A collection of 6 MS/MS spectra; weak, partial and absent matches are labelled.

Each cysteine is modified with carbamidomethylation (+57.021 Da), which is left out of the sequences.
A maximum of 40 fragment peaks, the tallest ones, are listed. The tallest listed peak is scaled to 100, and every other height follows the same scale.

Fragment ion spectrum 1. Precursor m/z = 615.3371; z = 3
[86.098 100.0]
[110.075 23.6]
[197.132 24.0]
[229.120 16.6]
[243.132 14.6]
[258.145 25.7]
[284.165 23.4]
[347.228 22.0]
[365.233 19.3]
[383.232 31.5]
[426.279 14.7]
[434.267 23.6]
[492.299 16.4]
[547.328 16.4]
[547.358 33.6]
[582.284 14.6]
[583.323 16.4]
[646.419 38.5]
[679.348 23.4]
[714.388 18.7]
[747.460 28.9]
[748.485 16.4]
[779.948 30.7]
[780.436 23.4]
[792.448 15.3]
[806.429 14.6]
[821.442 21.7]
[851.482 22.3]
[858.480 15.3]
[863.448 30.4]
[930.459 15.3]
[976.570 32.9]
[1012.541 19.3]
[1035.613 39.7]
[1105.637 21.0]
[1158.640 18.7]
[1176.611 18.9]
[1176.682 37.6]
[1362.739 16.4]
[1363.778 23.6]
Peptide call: DGIPVSVAETQTVISSIK, 90%
Matched intensity: 41%
From protein: Zinc finger protein 106 (ZNF106, Q9H2Y7)
Position in protein: 1487-1504
Measured neutral mass: 1842.989 Da
Residues the ladder does not order: D1-I3, P4-V5, S6-E9, T10-Q11, V13-I14, S16-K18
Ions assigned: 86.098 [L/I immonium], 646.419 [y6+], 976.570 [y9+], 383.232 [int PVSV], 779.948 [y15++], 747.460 [y7+], 258.145 [a3+], 434.267 [y4+], 347.228 [y3+], 365.233 [y7-H2O++], 1158.640 [y11-H2O+], 1362.739 [y13+], 858.480 [y8-NH3+]

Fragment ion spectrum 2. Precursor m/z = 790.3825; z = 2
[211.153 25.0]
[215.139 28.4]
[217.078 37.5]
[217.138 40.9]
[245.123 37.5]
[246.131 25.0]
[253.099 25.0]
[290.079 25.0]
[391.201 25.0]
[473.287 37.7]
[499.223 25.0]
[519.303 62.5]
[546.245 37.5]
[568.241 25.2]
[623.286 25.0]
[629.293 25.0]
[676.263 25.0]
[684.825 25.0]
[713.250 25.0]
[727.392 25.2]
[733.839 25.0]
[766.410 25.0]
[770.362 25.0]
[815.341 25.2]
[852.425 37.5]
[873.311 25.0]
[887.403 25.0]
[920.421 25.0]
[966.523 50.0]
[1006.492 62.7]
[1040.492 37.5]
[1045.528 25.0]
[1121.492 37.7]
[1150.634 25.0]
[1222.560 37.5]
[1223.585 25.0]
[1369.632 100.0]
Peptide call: LPFTDTEQECLVK, 99%
Matched intensity: 27%
From protein: Protein ELYS (AHCTF1, Q8WYP5)
Position in protein: 928-940
Measured neutral mass: 1578.750 Da
Residues the ladder does not order: T6-E9, C10-K13
Ions assigned: 1369.632 [y11+], 1006.492 [y8+], 519.303 [y4+], 1121.492 [y9+], 1222.560 [y10+], 733.839 [y12++]

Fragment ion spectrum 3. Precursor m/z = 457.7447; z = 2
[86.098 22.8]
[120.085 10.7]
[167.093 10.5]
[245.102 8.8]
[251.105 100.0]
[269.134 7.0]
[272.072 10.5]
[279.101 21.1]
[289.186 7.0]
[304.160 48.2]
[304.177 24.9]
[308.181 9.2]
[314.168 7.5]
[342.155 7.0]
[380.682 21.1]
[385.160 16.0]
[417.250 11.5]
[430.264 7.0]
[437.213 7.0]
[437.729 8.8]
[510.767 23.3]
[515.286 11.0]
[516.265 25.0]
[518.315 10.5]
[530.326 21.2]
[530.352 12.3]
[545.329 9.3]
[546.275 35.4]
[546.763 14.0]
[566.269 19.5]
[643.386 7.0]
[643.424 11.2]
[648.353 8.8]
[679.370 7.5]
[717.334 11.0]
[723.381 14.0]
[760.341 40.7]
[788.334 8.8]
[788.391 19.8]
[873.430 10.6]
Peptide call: (pyro)-QLCLELR, 80% / none of these, 20%
Measured neutral mass: 913.475 Da
Ions assigned: 86.098 [L/I immonium], 530.326 [y4+], 385.160 [b3+], 417.250 [y3+]

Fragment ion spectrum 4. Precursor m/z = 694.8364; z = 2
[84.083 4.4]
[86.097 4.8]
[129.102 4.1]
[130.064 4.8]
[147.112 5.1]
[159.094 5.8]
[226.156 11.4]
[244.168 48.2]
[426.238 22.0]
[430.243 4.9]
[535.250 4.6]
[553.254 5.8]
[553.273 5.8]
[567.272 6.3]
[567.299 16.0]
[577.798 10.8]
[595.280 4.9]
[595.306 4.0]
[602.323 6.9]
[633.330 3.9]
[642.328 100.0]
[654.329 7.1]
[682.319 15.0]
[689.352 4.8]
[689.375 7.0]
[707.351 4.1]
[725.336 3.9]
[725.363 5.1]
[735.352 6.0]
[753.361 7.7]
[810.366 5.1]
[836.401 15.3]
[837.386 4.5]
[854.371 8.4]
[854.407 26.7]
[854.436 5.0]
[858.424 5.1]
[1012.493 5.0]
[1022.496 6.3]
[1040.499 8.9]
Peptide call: QTYHPVGAWDSK, 90%
Matched intensity: 20%
From protein: Lysozyme g-like protein 2 (LYG2, Q86SG7)
Position in protein: 131-142
Measured neutral mass: 1387.658 Da
Residues the ladder does not order: Q1-A8, D10-S11
Ions assigned: 854.407 [b8+], 836.401 [b8-H2O+], 1040.499 [b9+], 1022.496 [b9-H2O+], 159.094 [W immonium], 147.112 [y1+], 1012.493 [a9+], 535.250 [y4+], 837.386 [b8-NH3+], 129.102 [y1-H2O+]

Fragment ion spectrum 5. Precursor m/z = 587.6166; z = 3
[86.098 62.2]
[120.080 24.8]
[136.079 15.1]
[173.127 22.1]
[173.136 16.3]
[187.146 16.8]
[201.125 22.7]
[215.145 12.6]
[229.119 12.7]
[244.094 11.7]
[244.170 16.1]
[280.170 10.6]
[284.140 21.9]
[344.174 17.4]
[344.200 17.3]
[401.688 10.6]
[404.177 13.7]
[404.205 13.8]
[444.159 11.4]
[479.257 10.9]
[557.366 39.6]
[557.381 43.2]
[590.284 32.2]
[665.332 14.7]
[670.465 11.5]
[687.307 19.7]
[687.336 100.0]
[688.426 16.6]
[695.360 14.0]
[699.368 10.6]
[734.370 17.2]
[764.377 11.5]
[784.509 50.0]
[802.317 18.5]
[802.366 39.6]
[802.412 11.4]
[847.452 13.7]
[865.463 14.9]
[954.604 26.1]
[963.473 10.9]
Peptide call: LTFYYGTIDPWCPK, 90%
Matched intensity: 40%
From protein: Lipid droplet-associated hydrolase (LDAH, Q9H6V9)
Position in protein: 263-276
Measured neutral mass: 1759.828 Da
Residues the ladder does not order: L1-T2, F3-I8, P13-K14
Ions assigned: 687.336 [y5+], 86.098 [L/I immonium], 802.366 [y6+], 590.284 [y4+], 344.174 [y5++], 344.200 [b3-H2O+], 187.146 [a2+], 244.170 [y2+], 136.079 [Y immonium], 404.205 [y3+], 215.145 [b2+], 401.688 [y6++]

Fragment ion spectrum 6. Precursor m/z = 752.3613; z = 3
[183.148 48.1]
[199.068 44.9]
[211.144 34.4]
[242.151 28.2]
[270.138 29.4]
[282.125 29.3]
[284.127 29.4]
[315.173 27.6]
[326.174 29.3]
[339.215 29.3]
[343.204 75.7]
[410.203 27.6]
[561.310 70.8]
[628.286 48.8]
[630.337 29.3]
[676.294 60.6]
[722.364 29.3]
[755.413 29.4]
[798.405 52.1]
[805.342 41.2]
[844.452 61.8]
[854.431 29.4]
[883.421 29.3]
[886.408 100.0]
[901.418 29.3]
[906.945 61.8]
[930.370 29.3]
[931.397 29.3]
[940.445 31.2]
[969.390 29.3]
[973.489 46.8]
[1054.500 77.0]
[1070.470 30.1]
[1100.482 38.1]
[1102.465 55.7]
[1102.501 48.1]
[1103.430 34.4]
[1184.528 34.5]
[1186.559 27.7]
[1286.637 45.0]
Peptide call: AAATQPDAKDTPDEPWAFPAR, 90%
Matched intensity: 27%
From protein: Staphylococcal nuclease domain-containing protein 1 (SND1, Q7KZF4)
Position in protein: 63-83
Measured neutral mass: 2254.062 Da
Residues the ladder does not order: A1-Q5, P6-K9, T11-D13, P15-W16, P19-R21
Ions assigned: 343.204 [y3+], 561.310 [y5+], 844.452 [y7+], 906.945 [y16++], 973.489 [y8+], 1286.637 [y11+], 284.127 [int PDA], 854.431 [b9+], 883.421 [b17++]

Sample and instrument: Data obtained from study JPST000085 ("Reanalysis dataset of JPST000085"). Material from Homo sapiens was analysed. Deep single-shot proteome profiling of a human induced pluripotent stem cell line using a two-meter monolithic silica C18 capillary column without prefractionation. There are no experimental groups; runs appear to be repeated analyses of three samples. Digestion of the proteins employed trypsin. Mass spectrometer: TripleTOF 5600.